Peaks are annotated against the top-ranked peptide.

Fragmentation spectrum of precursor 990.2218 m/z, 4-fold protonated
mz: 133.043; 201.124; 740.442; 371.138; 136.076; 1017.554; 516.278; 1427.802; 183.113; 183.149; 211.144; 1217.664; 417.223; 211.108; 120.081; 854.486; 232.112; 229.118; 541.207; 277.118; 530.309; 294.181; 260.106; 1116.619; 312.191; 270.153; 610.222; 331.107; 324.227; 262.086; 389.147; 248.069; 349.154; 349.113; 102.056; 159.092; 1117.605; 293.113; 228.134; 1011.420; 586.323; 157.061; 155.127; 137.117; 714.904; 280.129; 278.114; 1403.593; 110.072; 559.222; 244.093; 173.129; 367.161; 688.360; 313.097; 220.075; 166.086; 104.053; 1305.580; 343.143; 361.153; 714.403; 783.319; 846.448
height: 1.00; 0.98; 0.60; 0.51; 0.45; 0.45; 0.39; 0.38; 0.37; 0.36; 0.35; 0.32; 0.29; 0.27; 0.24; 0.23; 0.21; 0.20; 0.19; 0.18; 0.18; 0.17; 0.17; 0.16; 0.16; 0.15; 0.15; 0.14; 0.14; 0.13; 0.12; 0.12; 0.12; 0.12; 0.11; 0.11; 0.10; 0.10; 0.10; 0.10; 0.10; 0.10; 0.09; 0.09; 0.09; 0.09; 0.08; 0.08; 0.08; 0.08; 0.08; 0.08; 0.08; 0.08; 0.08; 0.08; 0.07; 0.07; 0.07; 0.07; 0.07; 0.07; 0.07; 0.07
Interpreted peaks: y1 155.13; y2 270.15; y3 417.22; y4 530.31; y6 740.44; y7 854.49; y8 1017.55; y9 1116.62; y10 1217.66; y12 1427.80; y12^2 714.40; b2 229.12; b3 389.15; y1-H2O 137.12; b2-H2O 211.11; b3-H2O 371.14; b5-H2O 559.22; a1 102.06; a2 201.12; a3 361.15; int LP-CO 183.15; int LP 211.14; int C[+57.0215]S-CO 220.08; int VQ 228.13; int VC[+57.0215]-CO 232.11; int QD 244.09; int C[+57.0215]S 248.07; int VC[+57.0215] 260.11; int TC[+57.0215] 262.09; int YN 278.11; int PLT-H2O 294.18; int PLT 312.19; int LPL 324.23; int FSN 349.15; int PLLFD 586.32; imm H 110.07; imm F 120.08; imm C(cam) 133.04; imm Y 136.08; y12^2 iso1 714.90
Best match: EVC[+57.0215]STC[+57.0215]VQDFSNC[+57.0215]SGHLGHIELPLTVYNPLLFDK[+8.0142] [90%]
Modifications: carbamidomethylation on C3, carbamidomethylation on C6, carbamidomethylation on C13 and a heavy SILAC label on K34; Theoretical neutral mass: 3956.8627 Da; Precursor error: -1.2 ppm; Intensity explained: 76%; Bond coverage: 12 of 33; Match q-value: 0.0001; Source protein: DNA-directed RNA polymerase I subunit RPA1 (POLR1A, O95602); Protein positions: 62-95; Protein's organism: Homo sapiens; Observed mass: 3956.858 Da

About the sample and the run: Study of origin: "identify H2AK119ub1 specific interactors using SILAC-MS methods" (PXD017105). Source species: Homo sapiens. Sample details: strain: HEK293T; material: nuclear extract pull-down; extract: mononucleosome pull-down, in-gel digest; bait: H2AK119ub1 mononucleosome and unmodified H2A mononucleosome mixed. Digest: trypsin. Which instrument and fragmentation? Q Exactive and HCD.